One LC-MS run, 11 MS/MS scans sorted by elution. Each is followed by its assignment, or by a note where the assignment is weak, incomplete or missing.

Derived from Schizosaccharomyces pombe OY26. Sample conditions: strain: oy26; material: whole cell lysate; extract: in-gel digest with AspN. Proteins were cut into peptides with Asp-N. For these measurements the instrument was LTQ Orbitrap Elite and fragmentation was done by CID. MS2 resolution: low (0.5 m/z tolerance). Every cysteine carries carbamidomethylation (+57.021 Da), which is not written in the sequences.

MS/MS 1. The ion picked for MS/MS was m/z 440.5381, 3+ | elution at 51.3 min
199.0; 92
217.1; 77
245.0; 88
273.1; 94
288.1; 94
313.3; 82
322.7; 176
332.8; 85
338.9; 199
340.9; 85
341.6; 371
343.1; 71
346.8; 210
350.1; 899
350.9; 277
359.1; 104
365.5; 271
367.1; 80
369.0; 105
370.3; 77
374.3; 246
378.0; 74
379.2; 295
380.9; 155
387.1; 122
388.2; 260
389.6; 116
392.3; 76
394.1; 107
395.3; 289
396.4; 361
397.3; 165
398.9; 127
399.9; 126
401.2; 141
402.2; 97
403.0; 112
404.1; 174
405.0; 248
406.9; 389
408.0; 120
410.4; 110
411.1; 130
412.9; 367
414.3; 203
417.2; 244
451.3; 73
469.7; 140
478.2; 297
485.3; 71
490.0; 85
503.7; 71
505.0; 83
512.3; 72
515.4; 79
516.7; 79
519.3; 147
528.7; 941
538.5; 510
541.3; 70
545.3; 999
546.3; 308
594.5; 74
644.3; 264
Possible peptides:
1. DERNEMQERL 0.99
Calculated mass: 1318.5936 Da | Mass error: -0.8 ppm | Organism: Schizosaccharomyces pombe | Neutral mass: 1318.592 Da | Residues the ladder does not order: D1-E2, N4-E5, R9-L10
Marked peaks:
199.0; 92 ?
217.1; 77 a(2)
245.0; 88 b(2)
273.1; 94 ?
288.1; 94 y(2)
313.3; 82 ?
322.7; 176 b(5)(2+)
332.8; 85 ?
338.9; 199 y(5)(2+)
340.9; 85 ?
341.6; 371 ?
343.1; 71 ?
346.8; 210 ?
350.1; 899 ?
350.9; 277 ?
359.1; 104 ?
365.5; 271 ?
367.1; 80 ?
369.0; 105 ?
370.3; 77 ?
374.3; 246 ?
378.0; 74 ?
379.2; 295 ?
380.9; 155 ?
387.1; 122 ?
388.2; 260 b(6)(2+)
389.6; 116 ?
392.3; 76 ?
394.1; 107 ?
395.3; 289 ?
396.4; 361 ?
397.3; 165 ?
398.9; 127 ?
399.9; 126 ?
401.2; 141 b(3)
402.2; 97 ?
403.0; 112 ?
404.1; 174 ?
405.0; 248 ?
406.9; 389 ?
408.0; 120 ?
410.4; 110 ?
411.1; 130 ?
412.9; 367 ?
414.3; 203 ?
417.2; 244 y(3)
451.3; 73 y(7)-18(2+)
469.7; 140 ?
478.2; 297 ?
485.3; 71 ?
490.0; 85 ?
503.7; 71 ?
505.0; 83 ?
512.3; 72 ?
515.4; 79 ?
516.7; 79 b(8)(2+)
519.3; 147 ?
528.7; 941 ?
538.5; 510 y(8)(2+)
541.3; 70 ?
545.3; 999 y(4)
546.3; 308 y(4)+i
594.5; 74 ?
644.3; 264 b(5)

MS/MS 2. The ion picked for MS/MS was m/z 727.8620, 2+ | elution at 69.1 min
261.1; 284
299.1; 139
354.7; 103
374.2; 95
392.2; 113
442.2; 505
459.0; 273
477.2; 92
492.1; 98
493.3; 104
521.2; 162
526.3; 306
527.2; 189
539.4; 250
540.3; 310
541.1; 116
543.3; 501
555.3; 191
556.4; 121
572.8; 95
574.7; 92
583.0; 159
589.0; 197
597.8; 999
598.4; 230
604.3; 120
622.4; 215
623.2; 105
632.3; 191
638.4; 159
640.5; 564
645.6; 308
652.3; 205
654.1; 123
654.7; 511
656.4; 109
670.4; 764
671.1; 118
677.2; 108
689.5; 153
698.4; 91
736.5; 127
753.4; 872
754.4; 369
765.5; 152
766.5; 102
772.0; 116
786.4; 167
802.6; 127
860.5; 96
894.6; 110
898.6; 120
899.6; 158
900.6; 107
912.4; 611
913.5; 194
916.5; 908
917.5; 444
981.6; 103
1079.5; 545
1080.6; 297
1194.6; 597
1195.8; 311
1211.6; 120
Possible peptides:
1. DKKGNPIYYDLE 0.99
Calculated mass: 1453.7089 Da | Mass error: +0.4 ppm | Organism: Schizosaccharomyces pombe | Neutral mass: 1453.709 Da | Residues the ladder does not order: K3-N5, L11-E12
Marked peaks:
261.1; 284 y(2)
299.1; 139 ?
354.7; 103 ?
374.2; 95 ?
392.2; 113 ?
442.2; 505 ?
459.0; 273 ?
477.2; 92 ?
492.1; 98 ?
493.3; 104 ?
521.2; 162 y(4)-18
526.3; 306 b(5)-17
527.2; 189 ?
539.4; 250 y(4)
540.3; 310 b(9)(2+)
541.1; 116 ?
543.3; 501 b(5)
555.3; 191 ?
556.4; 121 ?
572.8; 95 ?
574.7; 92 ?
583.0; 159 ?
589.0; 197 ?
597.8; 999 ?
598.4; 230 ?
604.3; 120 ?
622.4; 215 b(6)-18
623.2; 105 b(6)-18+i
632.3; 191 ?
638.4; 159 ?
640.5; 564 b(6)
645.6; 308 ?
652.3; 205 ?
654.1; 123 ?
654.7; 511 ?
656.4; 109 ?
670.4; 764 y(11)(2+)
671.1; 118 ?
677.2; 108 ?
689.5; 153 ?
698.4; 91 ?
736.5; 127 b(7)-17
753.4; 872 b(7)
754.4; 369 b(7)+i
765.5; 152 ?
766.5; 102 ?
772.0; 116 ?
786.4; 167 ?
802.6; 127 ?
860.5; 96 ?
894.6; 110 ?
898.6; 120 ?
899.6; 158 ?
900.6; 107 ?
912.4; 611 y(7)
913.5; 194 y(7)+i
916.5; 908 b(8)
917.5; 444 b(8)+i
981.6; 103 ?
1079.5; 545 b(9)
1080.6; 297 b(9)+i
1194.6; 597 b(10)
1195.8; 311 ?
1211.6; 120 y(10)

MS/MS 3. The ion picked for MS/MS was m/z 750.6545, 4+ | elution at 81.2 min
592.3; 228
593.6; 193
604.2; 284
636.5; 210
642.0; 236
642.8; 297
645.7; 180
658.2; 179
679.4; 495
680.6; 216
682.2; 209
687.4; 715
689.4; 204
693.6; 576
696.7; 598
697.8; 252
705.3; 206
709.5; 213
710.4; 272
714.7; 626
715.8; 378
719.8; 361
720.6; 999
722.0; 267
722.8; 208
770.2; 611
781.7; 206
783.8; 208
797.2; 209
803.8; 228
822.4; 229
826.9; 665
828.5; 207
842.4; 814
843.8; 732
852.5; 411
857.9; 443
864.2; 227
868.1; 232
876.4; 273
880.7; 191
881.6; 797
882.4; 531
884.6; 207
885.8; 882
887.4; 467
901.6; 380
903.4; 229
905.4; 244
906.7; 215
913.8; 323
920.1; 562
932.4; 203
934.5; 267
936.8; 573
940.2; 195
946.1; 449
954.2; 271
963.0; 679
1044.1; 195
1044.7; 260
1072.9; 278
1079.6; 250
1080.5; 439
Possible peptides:
1. DKILKERIEARNTLENYAYSLKGQF 0.90
Calculated mass: 2998.5876 Da | Mass error: +0.4 ppm | Organism: Schizosaccharomyces pombe | Neutral mass: 2998.589 Da | Residues the ladder does not order: D1-E15, L21-F25
Marked peaks:
592.3; 228 y(5)
593.6; 193 ?
604.2; 284 ?
636.5; 210 ?
642.0; 236 ?
642.8; 297 ?
645.7; 180 ?
658.2; 179 ?
679.4; 495 y(6)
680.6; 216 ?
682.2; 209 ?
687.4; 715 ?
689.4; 204 ?
693.6; 576 ?
696.7; 598 ?
697.8; 252 ?
705.3; 206 ?
709.5; 213 ?
710.4; 272 ?
714.7; 626 ?
715.8; 378 ?
719.8; 361 ?
720.6; 999 ?
722.0; 267 ?
722.8; 208 ?
770.2; 611 ?
781.7; 206 ?
783.8; 208 ?
797.2; 209 ?
803.8; 228 ?
822.4; 229 ?
826.9; 665 ?
828.5; 207 ?
842.4; 814 y(7)
843.8; 732 ?
852.5; 411 ?
857.9; 443 ?
864.2; 227 ?
868.1; 232 ?
876.4; 273 ?
880.7; 191 ?
881.6; 797 ?
882.4; 531 ?
884.6; 207 ?
885.8; 882 ?
887.4; 467 ?
901.6; 380 ?
903.4; 229 ?
905.4; 244 b(15)(2+)
906.7; 215 ?
913.8; 323 ?
920.1; 562 ?
932.4; 203 ?
934.5; 267 ?
936.8; 573 ?
940.2; 195 ?
946.1; 449 ?
954.2; 271 ?
963.0; 679 b(16)(2+)
1044.1; 195 b(17)(2+)
1044.7; 260 ?
1072.9; 278 ?
1079.6; 250 b(18)(2+)
1080.5; 439 ?

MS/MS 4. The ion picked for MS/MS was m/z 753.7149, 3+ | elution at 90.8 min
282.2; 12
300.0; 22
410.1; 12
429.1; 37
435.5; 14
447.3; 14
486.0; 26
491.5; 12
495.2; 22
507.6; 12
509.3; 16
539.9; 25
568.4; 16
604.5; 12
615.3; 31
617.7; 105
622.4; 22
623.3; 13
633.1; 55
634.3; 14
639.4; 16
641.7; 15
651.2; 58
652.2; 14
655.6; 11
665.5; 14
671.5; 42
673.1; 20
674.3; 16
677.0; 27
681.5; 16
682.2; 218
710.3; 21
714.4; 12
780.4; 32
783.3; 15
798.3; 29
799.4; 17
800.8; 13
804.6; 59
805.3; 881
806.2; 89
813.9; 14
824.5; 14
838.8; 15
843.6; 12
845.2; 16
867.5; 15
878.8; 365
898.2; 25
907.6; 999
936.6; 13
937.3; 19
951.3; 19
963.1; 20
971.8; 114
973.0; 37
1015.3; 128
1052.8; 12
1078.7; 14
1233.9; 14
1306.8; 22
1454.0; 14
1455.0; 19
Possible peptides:
1. DDSEGFFVEPTVLLSKNPKH 0.99
Calculated mass: 2258.1219 Da | Mass error: +0.4 ppm | Organism: Schizosaccharomyces pombe | Neutral mass: 2258.123 Da | Residues the ladder does not order: E4-G5, P10-L14, S15-K16, N17-H20
Marked peaks:
282.2; 12 ?
300.0; 22 b(3)-18
410.1; 12 ?
429.1; 37 b(4)-18
435.5; 14 ?
447.3; 14 ?
486.0; 26 ?
491.5; 12 ?
495.2; 22 y(4)
507.6; 12 ?
509.3; 16 ?
539.9; 25 ?
568.4; 16 ?
604.5; 12 ?
615.3; 31 ?
617.7; 105 y(11)(2+)
622.4; 22 ?
623.3; 13 ?
633.1; 55 b(6)-18
634.3; 14 b(6)-18+i
639.4; 16 ?
641.7; 15 ?
651.2; 58 b(6)
652.2; 14 b(6)+i
655.6; 11 ?
665.5; 14 ?
671.5; 42 ?
673.1; 20 ?
674.3; 16 ?
677.0; 27 ?
681.5; 16 ?
682.2; 218 y(12)(2+)
710.3; 21 y(6)
714.4; 12 ?
780.4; 32 b(7)-18
783.3; 15 ?
798.3; 29 b(7)
799.4; 17 b(7)+i
800.8; 13 ?
804.6; 59 ?
805.3; 881 y(14)(2+)
806.2; 89 ?
813.9; 14 ?
824.5; 14 ?
838.8; 15 ?
843.6; 12 ?
845.2; 16 ?
867.5; 15 ?
878.8; 365 y(15)(2+)
898.2; 25 y(16)-18(2+)
907.6; 999 ?
936.6; 13 ?
937.3; 19 ?
951.3; 19 ?
963.1; 20 ?
971.8; 114 y(17)(2+)
973.0; 37 ?
1015.3; 128 y(18)(2+)
1052.8; 12 ?
1078.7; 14 ?
1233.9; 14 ?
1306.8; 22 ?
1454.0; 14 ?
1455.0; 19 ?

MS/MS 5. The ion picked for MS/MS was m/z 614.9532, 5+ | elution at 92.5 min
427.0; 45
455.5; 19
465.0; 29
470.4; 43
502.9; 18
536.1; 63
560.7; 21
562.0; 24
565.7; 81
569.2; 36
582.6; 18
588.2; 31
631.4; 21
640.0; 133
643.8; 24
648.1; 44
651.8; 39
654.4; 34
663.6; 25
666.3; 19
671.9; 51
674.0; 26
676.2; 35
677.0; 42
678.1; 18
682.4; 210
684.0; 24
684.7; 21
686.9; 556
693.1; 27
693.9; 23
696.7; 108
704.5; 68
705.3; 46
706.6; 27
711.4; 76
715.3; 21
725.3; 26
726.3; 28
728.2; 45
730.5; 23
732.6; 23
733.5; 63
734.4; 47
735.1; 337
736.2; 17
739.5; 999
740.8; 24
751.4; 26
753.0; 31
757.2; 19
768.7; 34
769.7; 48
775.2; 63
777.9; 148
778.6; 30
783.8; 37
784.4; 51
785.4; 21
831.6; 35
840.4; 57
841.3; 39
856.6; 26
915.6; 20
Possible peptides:
1. DKQGRSVPAPGQGILTGAREIATKTPLPIV 0.90
Calculated mass: 3069.7299 Da | Mass error: -0.1 ppm | Organism: Schizosaccharomyces pombe | Neutral mass: 3069.730 Da | Residues the ladder does not order: D1-G13, L15-V30
Marked peaks:
427.0; 45 ?
455.5; 19 ?
465.0; 29 ?
470.4; 43 ?
502.9; 18 ?
536.1; 63 ?
560.7; 21 ?
562.0; 24 ?
565.7; 81 ?
569.2; 36 ?
582.6; 18 ?
588.2; 31 ?
631.4; 21 ?
640.0; 133 b(13)(2+)
643.8; 24 ?
648.1; 44 ?
651.8; 39 ?
654.4; 34 ?
663.6; 25 ?
666.3; 19 ?
671.9; 51 ?
674.0; 26 ?
676.2; 35 ?
677.0; 42 ?
678.1; 18 ?
682.4; 210 ?
684.0; 24 ?
684.7; 21 ?
686.9; 556 ?
693.1; 27 ?
693.9; 23 ?
696.7; 108 b(14)(2+)
704.5; 68 ?
705.3; 46 ?
706.6; 27 ?
711.4; 76 ?
715.3; 21 ?
725.3; 26 ?
726.3; 28 ?
728.2; 45 ?
730.5; 23 ?
732.6; 23 ?
733.5; 63 ?
734.4; 47 ?
735.1; 337 y(22)(3+) or b(22)(3+)
736.2; 17 ?
739.5; 999 ?
740.8; 24 ?
751.4; 26 ?
753.0; 31 ?
757.2; 19 ?
768.7; 34 ?
769.7; 48 ?
775.2; 63 ?
777.9; 148 ?
778.6; 30 ?
783.8; 37 ?
784.4; 51 ?
785.4; 21 ?
831.6; 35 ?
840.4; 57 ?
841.3; 39 ?
856.6; 26 ?
915.6; 20 ?

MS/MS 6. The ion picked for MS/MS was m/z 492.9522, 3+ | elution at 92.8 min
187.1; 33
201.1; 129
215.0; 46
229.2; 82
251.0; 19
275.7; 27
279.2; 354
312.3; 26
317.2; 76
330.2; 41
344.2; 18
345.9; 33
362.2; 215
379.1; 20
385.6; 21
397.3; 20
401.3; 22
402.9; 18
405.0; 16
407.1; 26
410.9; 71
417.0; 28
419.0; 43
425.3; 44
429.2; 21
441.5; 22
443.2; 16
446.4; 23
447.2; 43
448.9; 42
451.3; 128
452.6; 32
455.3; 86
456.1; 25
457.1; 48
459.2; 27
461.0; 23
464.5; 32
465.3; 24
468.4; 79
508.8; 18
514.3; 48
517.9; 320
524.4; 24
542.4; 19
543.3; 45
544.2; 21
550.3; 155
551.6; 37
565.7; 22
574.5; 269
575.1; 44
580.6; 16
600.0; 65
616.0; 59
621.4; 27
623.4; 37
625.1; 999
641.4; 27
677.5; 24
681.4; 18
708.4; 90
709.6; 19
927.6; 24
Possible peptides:
1. DLTLVVKSAVFRE 0.99
Calculated mass: 1475.8348 Da | Mass error: -0.0 ppm | Organism: Schizosaccharomyces pombe | Neutral mass: 1475.835 Da | Residues the ladder does not order: D1-L2, F11-E13
Marked peaks:
187.1; 33 ?
201.1; 129 a(2)
215.0; 46 ?
229.2; 82 b(2)
251.0; 19 ?
275.7; 27 ?
279.2; 354 ?
312.3; 26 ?
317.2; 76 ?
330.2; 41 b(3)
344.2; 18 ?
345.9; 33 ?
362.2; 215 ?
379.1; 20 ?
385.6; 21 ?
397.3; 20 ?
401.3; 22 ?
402.9; 18 ?
405.0; 16 ?
407.1; 26 ?
410.9; 71 ?
417.0; 28 ?
419.0; 43 y(7)(2+)
425.3; 44 b(4)-18
429.2; 21 ?
441.5; 22 ?
443.2; 16 ?
446.4; 23 ?
447.2; 43 ?
448.9; 42 ?
451.3; 128 y(3)
452.6; 32 ?
455.3; 86 ?
456.1; 25 ?
457.1; 48 ?
459.2; 27 ?
461.0; 23 ?
464.5; 32 b(9)(2+)
465.3; 24 ?
468.4; 79 y(8)(2+)
508.8; 18 ?
514.3; 48 ?
517.9; 320 y(9)(2+)
524.4; 24 b(5)-18
542.4; 19 ?
543.3; 45 ?
544.2; 21 ?
550.3; 155 y(4)
551.6; 37 ?
565.7; 22 ?
574.5; 269 y(10)(2+)
575.1; 44 ?
580.6; 16 ?
600.0; 65 ?
616.0; 59 ?
621.4; 27 y(5)
623.4; 37 ?
625.1; 999 y(11)(2+)
641.4; 27 b(6)
677.5; 24 ?
681.4; 18 ?
708.4; 90 y(6)
709.6; 19 ?
927.6; 24 b(9)

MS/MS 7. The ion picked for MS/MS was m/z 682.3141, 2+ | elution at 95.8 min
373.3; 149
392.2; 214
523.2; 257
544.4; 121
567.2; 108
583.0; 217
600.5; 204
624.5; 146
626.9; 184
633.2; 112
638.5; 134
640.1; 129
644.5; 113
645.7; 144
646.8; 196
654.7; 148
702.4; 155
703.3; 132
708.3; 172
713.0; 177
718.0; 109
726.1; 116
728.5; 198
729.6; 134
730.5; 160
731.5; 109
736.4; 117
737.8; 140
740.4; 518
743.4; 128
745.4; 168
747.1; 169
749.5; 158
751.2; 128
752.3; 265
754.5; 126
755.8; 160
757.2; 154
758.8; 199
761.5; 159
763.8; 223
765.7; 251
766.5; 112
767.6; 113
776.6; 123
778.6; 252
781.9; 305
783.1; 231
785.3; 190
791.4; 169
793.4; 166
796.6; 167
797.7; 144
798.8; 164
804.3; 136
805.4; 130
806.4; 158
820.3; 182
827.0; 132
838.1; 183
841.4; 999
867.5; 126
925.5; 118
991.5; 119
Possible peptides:
1. DYLMTPVGNPEGA 0.90
Calculated mass: 1362.6126 Da | Mass error: +0.8 ppm | Organism: Schizosaccharomyces pombe | Neutral mass: 1362.614 Da | Residues the ladder does not order: D1-L3, P6-V7, G8-N9, P10-A13
Marked peaks:
373.3; 149 ?
392.2; 214 b(3)
523.2; 257 b(4)
544.4; 121 y(6)
567.2; 108 ?
583.0; 217 ?
600.5; 204 ?
624.5; 146 ?
626.9; 184 ?
633.2; 112 ?
638.5; 134 ?
640.1; 129 ?
644.5; 113 ?
645.7; 144 ?
646.8; 196 ?
654.7; 148 ?
702.4; 155 ?
703.3; 132 ?
708.3; 172 ?
713.0; 177 ?
718.0; 109 ?
726.1; 116 ?
728.5; 198 ?
729.6; 134 ?
730.5; 160 ?
731.5; 109 ?
736.4; 117 ?
737.8; 140 ?
740.4; 518 y(8)
743.4; 128 ?
745.4; 168 ?
747.1; 169 ?
749.5; 158 ?
751.2; 128 ?
752.3; 265 ?
754.5; 126 ?
755.8; 160 ?
757.2; 154 ?
758.8; 199 ?
761.5; 159 ?
763.8; 223 ?
765.7; 251 ?
766.5; 112 ?
767.6; 113 ?
776.6; 123 ?
778.6; 252 ?
781.9; 305 ?
783.1; 231 ?
785.3; 190 ?
791.4; 169 ?
793.4; 166 ?
796.6; 167 ?
797.7; 144 ?
798.8; 164 ?
804.3; 136 ?
805.4; 130 ?
806.4; 158 ?
820.3; 182 ?
827.0; 132 ?
838.1; 183 ?
841.4; 999 y(9)
867.5; 126 ?
925.5; 118 ?
991.5; 119 b(9)

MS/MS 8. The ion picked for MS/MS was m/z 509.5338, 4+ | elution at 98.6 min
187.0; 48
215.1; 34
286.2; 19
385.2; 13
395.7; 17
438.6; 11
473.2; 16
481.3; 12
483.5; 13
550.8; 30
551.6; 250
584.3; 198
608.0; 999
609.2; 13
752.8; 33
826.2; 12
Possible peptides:
1. DVAVFPCVLKTVAAFNKR 0.60
2. DAVVLNISKLYSSGDKVRA 0.10
3. other 0.30
Neutral mass: 2034.106 Da
Marked peaks for the leading candidate:
187.0; 48 a(2)
215.1; 34 b(2)
286.2; 19 ?
385.2; 13 b(4)
395.7; 17 ?
438.6; 11 ?
473.2; 16 ?
481.3; 12 ?
483.5; 13 ?
550.8; 30 ?
551.6; 250 ?
584.3; 198 y(15)(3+)
608.0; 999 y(16)(3+)
609.2; 13 ?
752.8; 33 y(13)(2+)
826.2; 12 ?

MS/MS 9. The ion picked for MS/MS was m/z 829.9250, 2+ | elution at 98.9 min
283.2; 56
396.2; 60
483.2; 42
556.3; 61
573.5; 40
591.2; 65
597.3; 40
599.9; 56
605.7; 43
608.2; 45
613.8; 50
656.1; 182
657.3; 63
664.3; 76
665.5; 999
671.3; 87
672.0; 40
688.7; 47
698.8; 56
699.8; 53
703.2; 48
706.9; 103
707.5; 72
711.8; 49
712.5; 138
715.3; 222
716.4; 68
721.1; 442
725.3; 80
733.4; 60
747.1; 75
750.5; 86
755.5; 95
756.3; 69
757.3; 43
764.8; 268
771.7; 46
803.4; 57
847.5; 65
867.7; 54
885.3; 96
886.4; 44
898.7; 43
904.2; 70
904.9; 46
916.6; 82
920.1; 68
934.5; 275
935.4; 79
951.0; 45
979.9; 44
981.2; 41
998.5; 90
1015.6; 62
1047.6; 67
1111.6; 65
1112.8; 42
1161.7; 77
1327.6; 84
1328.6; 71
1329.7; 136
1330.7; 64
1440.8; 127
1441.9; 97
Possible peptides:
1. DDVPANLSNCKLLSL 0.99
Calculated mass: 1657.8345 Da | Mass error: +0.6 ppm | Organism: Schizosaccharomyces pombe | Neutral mass: 1657.835 Da | Residues the ladder does not order: D1-V3, P4-A5, K11-L12, S14-L15
Marked peaks:
283.2; 56 ?
396.2; 60 ?
483.2; 42 ?
556.3; 61 y(5)-17
573.5; 40 y(5)
591.2; 65 ?
597.3; 40 ?
599.9; 56 ?
605.7; 43 ?
608.2; 45 ?
613.8; 50 ?
656.1; 182 ?
657.3; 63 ?
664.3; 76 ?
665.5; 999 y(12)(2+)
671.3; 87 ?
672.0; 40 ?
688.7; 47 ?
698.8; 56 ?
699.8; 53 ?
703.2; 48 ?
706.9; 103 ?
707.5; 72 ?
711.8; 49 ?
712.5; 138 ?
715.3; 222 y(6)-18 or y(13)(2+)
716.4; 68 ?
721.1; 442 b(13)(2+)
725.3; 80 b(7)
733.4; 60 y(6)
747.1; 75 ?
750.5; 86 ?
755.5; 95 b(14)-18(2+)
756.3; 69 ?
757.3; 43 ?
764.8; 268 ?
771.7; 46 ?
803.4; 57 ?
847.5; 65 y(7)
867.7; 54 ?
885.3; 96 ?
886.4; 44 ?
898.7; 43 ?
904.2; 70 ?
904.9; 46 ?
916.6; 82 y(8)-18
920.1; 68 ?
934.5; 275 y(8)
935.4; 79 y(8)+i
951.0; 45 ?
979.9; 44 ?
981.2; 41 ?
998.5; 90 ?
1015.6; 62 ?
1047.6; 67 y(9)
1111.6; 65 ?
1112.8; 42 ?
1161.7; 77 y(10)
1327.6; 84 b(12)
1328.6; 71 b(12)+i
1329.7; 136 y(12)
1330.7; 64 y(12)+i
1440.8; 127 b(13)
1441.9; 97 b(13)+i

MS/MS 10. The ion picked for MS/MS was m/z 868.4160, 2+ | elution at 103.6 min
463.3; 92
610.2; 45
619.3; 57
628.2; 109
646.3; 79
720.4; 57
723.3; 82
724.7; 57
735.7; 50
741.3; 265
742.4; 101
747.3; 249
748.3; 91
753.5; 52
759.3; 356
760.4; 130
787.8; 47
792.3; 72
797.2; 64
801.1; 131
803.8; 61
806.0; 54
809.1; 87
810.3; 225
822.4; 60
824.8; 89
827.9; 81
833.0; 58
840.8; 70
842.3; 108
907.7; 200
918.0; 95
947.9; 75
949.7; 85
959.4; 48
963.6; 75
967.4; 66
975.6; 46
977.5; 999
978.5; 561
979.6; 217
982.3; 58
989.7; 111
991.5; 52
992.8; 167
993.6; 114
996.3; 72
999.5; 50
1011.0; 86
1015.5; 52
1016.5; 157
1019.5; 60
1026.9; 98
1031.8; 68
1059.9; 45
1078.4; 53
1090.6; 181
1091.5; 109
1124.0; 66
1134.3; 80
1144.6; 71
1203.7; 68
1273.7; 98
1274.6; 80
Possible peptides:
1. DDSAGSLLPCTEMKLV 0.90
Calculated mass: 1734.8168 Da | Mass error: +0.4 ppm | Organism: Schizosaccharomyces pombe | Neutral mass: 1734.817 Da | Residues the ladder does not order: D1-S6, P9-C10, E12-V16
Marked peaks:
463.3; 92 ?
610.2; 45 ?
619.3; 57 y(5)
628.2; 109 b(7)-18
646.3; 79 b(7)
720.4; 57 y(6)
723.3; 82 ?
724.7; 57 ?
735.7; 50 ?
741.3; 265 b(8)-18
742.4; 101 b(8)-18+i
747.3; 249 ?
748.3; 91 ?
753.5; 52 ?
759.3; 356 b(8)
760.4; 130 b(8)+i
787.8; 47 ?
792.3; 72 ?
797.2; 64 ?
801.1; 131 ?
803.8; 61 ?
806.0; 54 ?
809.1; 87 ?
810.3; 225 ?
822.4; 60 ?
824.8; 89 ?
827.9; 81 ?
833.0; 58 ?
840.8; 70 ?
842.3; 108 ?
907.7; 200 ?
918.0; 95 ?
947.9; 75 ?
949.7; 85 ?
959.4; 48 y(8)-18
963.6; 75 ?
967.4; 66 ?
975.6; 46 ?
977.5; 999 y(8)
978.5; 561 y(8)+i
979.6; 217 ?
982.3; 58 ?
989.7; 111 ?
991.5; 52 ?
992.8; 167 ?
993.6; 114 ?
996.3; 72 ?
999.5; 50 ?
1011.0; 86 ?
1015.5; 52 ?
1016.5; 157 b(10)
1019.5; 60 ?
1026.9; 98 ?
1031.8; 68 ?
1059.9; 45 ?
1078.4; 53 ?
1090.6; 181 y(9)
1091.5; 109 y(9)+i
1124.0; 66 ?
1134.3; 80 ?
1144.6; 71 ?
1203.7; 68 y(10)
1273.7; 98 y(11)-17
1274.6; 80 y(11)-17+i

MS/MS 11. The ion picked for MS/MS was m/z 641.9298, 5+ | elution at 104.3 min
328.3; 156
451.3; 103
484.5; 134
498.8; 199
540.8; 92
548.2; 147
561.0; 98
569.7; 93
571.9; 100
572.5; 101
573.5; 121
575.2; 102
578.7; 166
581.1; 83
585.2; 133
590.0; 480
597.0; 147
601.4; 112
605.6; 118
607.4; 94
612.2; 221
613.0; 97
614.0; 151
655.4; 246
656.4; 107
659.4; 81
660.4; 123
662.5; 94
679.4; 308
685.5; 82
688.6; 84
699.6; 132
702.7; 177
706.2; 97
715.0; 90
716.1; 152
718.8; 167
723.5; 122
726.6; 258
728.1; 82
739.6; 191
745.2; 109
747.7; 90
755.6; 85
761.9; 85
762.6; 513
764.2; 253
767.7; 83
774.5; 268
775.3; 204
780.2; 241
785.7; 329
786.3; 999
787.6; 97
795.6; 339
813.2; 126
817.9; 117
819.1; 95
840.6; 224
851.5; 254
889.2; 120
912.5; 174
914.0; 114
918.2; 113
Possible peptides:
1. DHYLGKEMVQNLVHLRFCNPVISHLW 0.90
Calculated mass: 3204.6113 Da | Mass error: +0.4 ppm | Organism: Schizosaccharomyces pombe | Neutral mass: 3204.613 Da | Residues the ladder does not order: D1-Q10, N11-N19, P20-V21, I22-W26
Marked peaks:
328.3; 156 ?
451.3; 103 ?
484.5; 134 ?
498.8; 199 ?
540.8; 92 ?
548.2; 147 ?
561.0; 98 ?
569.7; 93 ?
571.9; 100 ?
572.5; 101 ?
573.5; 121 ?
575.2; 102 ?
578.7; 166 ?
581.1; 83 ?
585.2; 133 ?
590.0; 480 ?
597.0; 147 ?
601.4; 112 b(10)(2+)
605.6; 118 ?
607.4; 94 ?
612.2; 221 ?
613.0; 97 ?
614.0; 151 ?
655.4; 246 y(5)
656.4; 107 y(5)+i
659.4; 81 ?
660.4; 123 ?
662.5; 94 ?
679.4; 308 ?
685.5; 82 ?
688.6; 84 ?
699.6; 132 ?
702.7; 177 ?
706.2; 97 ?
715.0; 90 b(12)(2+) or y(11)(2+)
716.1; 152 ?
718.8; 167 ?
723.5; 122 ?
726.6; 258 ?
728.1; 82 ?
739.6; 191 ?
745.2; 109 ?
747.7; 90 ?
755.6; 85 ?
761.9; 85 ?
762.6; 513 ?
764.2; 253 ?
767.7; 83 ?
774.5; 268 ?
775.3; 204 ?
780.2; 241 ?
785.7; 329 b(19)(3+)
786.3; 999 ?
787.6; 97 ?
795.6; 339 ?
813.2; 126 ?
817.9; 117 ?
819.1; 95 ?
840.6; 224 ?
851.5; 254 y(7)
889.2; 120 ?
912.5; 174 ?
914.0; 114 ?
918.2; 113 ?